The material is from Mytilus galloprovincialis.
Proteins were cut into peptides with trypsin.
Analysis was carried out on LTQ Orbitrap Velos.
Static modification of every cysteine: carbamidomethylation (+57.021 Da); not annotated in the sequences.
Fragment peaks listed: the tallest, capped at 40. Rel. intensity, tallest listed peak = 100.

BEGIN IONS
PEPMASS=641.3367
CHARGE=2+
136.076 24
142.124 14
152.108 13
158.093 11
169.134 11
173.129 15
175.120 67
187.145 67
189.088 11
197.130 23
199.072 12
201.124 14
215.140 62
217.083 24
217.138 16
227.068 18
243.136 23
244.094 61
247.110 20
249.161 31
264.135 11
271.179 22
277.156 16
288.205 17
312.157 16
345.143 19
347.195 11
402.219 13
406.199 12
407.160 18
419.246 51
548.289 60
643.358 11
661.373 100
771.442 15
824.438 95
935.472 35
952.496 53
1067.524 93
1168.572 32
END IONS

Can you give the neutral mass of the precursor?
Neutral mass = 2 × (m/z − 1.00728) = 1280.659 Da.

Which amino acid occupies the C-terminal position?
Arginine [R].

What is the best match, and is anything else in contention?
LTDQYLEMLR (near certain)

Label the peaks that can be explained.
imm Y at 136.076; y1-NH3 at 158.093; y1 at 175.120; a2 at 187.145; int. TD-CO at 189.088; b2-H2O at 197.130; int. TD-H2O at 199.072; b2 at 215.140; int. TD at 217.083; int. LE at 243.136; int. DQ at 244.094; int. YL-CO at 249.161; y2-NH3 at 271.179; int. YL at 277.156; y2 at 288.205; b3-H2O at 312.157; int. TDQ at 345.143; y3-NH3 at 402.219; int. YLE at 406.199; int. DQY at 407.160; y3 at 419.246; y4 at 548.289; y5-H2O at 643.358; y5 at 661.373; y6 at 824.438; y7-NH3 at 935.472; y7 at 952.496; y8 at 1067.524; y9 at 1168.572

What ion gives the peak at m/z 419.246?
The peak at m/z 419.246 is y3: the last 3 residues (MLR), charge 1+.